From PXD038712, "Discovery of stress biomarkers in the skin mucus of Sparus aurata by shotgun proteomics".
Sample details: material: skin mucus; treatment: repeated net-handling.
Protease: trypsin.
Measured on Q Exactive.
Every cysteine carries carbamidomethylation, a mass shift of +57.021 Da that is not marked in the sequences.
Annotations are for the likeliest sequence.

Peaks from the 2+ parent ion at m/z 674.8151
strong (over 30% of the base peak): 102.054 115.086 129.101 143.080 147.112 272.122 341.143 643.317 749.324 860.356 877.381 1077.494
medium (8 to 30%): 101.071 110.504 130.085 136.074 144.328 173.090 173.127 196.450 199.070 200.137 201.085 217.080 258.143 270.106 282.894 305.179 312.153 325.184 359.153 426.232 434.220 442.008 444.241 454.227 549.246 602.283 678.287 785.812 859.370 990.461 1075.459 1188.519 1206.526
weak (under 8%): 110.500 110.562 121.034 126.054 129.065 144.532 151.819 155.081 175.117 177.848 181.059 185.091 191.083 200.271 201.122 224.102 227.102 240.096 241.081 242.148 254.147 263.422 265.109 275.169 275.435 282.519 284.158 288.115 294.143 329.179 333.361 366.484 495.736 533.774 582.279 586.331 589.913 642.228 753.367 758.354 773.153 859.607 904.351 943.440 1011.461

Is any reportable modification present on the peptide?
No, none to report.

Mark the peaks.
101.071: imm Q, 102.054: imm E, 115.086: a2, 129.101: y1-H2O, 130.085: y1-NH3, 143.080: b2, 147.112: y1, 173.090: int AE-CO, 199.070: int ES-H2O, 200.137: y2-H2O, 201.085: int AE, 201.122: y2-NH3, 217.080: int ES, 242.148: int IQ, 270.106: int AES-H2O, 272.122: b3, 288.115: int AES, 305.179: y3, 329.179: int SIQ, 341.143: b4-H2O, 359.153: b4, 434.220: y4, 454.227: b5-H2O, 495.736: y9²⁺, 549.246: y5, 582.279: b6-H2O, 678.287: y6, 749.324: y7, 859.370: y8-H2O, 860.356: y8-NH3, 877.381: y8, 990.461: y9, 1077.494: y10, 1188.519: y11-H2O

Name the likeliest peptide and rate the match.
AAESIQAEDESAK
Confidence: 0.99

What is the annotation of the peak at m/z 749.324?
Peak at m/z 749.324, assigned y7: the last 7 residues (AEDESAK), charge 1+.

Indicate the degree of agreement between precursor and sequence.
Taking 674.8150 as the calculated m/z, the error equals +0.2 ppm.

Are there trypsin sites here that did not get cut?
There are none.

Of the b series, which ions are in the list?
b2, b3 and b4.